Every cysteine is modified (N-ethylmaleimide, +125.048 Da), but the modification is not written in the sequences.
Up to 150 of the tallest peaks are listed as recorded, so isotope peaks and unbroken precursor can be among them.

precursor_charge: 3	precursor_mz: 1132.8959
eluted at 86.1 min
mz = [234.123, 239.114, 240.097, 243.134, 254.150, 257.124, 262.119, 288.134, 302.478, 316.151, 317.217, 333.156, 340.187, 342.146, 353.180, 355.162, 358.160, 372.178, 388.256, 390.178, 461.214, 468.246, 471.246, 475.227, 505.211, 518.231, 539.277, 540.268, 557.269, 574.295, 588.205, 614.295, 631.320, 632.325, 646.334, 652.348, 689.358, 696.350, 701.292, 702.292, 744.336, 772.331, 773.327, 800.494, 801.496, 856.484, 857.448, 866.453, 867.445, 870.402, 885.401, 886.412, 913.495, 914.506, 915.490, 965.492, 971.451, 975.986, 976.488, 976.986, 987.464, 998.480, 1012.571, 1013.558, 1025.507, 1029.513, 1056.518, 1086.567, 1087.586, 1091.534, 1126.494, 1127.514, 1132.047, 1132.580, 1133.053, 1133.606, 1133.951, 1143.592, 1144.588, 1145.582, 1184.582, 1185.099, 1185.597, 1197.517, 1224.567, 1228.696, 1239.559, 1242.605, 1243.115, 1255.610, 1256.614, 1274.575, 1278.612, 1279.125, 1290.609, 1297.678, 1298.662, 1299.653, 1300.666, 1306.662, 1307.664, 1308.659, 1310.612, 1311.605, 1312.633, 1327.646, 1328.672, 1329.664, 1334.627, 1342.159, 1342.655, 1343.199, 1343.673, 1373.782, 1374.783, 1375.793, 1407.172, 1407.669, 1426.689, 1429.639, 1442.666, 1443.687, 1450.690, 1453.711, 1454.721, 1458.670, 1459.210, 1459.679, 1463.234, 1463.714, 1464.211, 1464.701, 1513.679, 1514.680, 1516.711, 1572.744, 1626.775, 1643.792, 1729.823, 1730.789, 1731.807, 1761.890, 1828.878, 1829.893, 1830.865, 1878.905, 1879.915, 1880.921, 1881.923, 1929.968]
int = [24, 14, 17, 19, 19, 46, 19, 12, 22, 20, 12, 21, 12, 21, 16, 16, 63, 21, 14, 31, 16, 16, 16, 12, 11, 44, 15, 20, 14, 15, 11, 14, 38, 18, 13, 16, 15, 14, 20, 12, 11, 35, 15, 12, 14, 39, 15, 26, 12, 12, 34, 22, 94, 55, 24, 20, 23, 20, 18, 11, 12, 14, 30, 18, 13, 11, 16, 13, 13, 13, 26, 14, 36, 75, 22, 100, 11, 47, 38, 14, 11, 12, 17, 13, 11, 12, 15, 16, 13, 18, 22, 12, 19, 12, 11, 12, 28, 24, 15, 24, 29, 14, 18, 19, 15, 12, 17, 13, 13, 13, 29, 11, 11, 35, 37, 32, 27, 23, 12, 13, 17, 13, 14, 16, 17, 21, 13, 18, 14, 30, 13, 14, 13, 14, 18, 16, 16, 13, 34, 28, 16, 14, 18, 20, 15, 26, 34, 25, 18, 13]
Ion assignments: nothing assigned
Leading candidate: none found
Measured neutral mass: 3395.666 Da

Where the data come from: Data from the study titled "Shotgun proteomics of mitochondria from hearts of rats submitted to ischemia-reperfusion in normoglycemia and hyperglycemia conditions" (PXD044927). This sample is of Rattus norvegicus origin. Study of how hyperglycemia affects heart sensitivity to ischemia-reperfusion. Isolated rat hearts were perfused ex vivo with normoglycemic or hyperglycemic Krebs-Henseleit buffer and submitted to ischemia-reperfusion, and cardiac mitochondria were analysed by label-free shotgun proteomics. The digest was prepared with trypsin. Spectrometer: Q Exactive HF.